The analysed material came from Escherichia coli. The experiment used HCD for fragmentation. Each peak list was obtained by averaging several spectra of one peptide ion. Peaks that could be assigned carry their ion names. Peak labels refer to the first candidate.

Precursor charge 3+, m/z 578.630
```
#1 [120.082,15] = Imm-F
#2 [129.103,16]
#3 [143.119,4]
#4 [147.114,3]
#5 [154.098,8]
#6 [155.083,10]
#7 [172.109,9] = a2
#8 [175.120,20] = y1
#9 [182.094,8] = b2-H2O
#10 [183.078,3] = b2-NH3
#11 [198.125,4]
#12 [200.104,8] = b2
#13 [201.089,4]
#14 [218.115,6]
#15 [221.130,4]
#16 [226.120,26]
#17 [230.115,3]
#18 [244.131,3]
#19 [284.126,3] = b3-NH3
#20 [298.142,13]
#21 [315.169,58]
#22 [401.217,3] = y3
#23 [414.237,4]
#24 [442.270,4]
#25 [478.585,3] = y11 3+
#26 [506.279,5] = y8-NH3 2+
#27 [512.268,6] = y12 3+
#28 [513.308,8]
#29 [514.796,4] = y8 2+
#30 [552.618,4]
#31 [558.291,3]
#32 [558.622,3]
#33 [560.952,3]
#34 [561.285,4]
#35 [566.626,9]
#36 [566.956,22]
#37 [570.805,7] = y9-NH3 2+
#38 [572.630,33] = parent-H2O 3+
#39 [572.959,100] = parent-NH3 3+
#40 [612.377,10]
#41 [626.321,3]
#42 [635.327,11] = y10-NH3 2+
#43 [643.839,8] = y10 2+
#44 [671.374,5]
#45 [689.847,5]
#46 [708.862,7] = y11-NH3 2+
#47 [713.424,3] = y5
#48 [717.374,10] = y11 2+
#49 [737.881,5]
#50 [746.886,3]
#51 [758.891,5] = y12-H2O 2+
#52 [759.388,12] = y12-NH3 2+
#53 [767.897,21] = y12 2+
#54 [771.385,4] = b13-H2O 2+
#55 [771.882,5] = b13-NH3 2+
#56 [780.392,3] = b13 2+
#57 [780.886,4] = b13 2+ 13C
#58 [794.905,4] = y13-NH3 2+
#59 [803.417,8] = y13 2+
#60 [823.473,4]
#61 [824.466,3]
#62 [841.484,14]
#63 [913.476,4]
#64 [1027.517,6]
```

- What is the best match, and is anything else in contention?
  QATFEEMIARRPER
ID confidence: high